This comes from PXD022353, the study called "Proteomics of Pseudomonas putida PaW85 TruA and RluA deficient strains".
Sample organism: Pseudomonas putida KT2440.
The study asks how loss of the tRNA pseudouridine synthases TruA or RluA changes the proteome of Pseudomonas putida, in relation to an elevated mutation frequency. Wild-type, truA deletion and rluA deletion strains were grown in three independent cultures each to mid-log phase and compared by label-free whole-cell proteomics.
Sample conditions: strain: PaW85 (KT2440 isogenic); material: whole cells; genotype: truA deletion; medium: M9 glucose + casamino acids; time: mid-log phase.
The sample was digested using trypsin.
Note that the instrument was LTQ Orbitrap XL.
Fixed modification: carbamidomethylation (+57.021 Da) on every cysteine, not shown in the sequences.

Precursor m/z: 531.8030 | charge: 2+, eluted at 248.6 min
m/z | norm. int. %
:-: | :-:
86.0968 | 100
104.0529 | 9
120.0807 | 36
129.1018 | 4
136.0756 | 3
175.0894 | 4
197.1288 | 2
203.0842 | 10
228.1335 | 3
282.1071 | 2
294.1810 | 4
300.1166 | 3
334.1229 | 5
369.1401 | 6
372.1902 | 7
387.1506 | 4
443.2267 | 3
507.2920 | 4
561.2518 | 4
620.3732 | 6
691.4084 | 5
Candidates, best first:
#1 [Gln->pyro-Glu]-QLFAINVFK, probability 99%
Error: +0.5 ppm | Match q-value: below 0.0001 | Source protein: CheV-like chemotaxis protein (PP_2128, Q88L09) | Location: 31-39 | Taxon: Pseudomonas putida | Observed mass: 1061.591 Da
Fragment matches: y2 at 294.1810; y4 at 507.2920; y5 at 620.3732; y6 at 691.4084; b3 at 372.1902; b4 at 443.2267; y1-H2O at 129.1018; a2 at 197.1288; int(IN) at 228.1335; L/I immonium at 86.0968; F immonium at 120.0807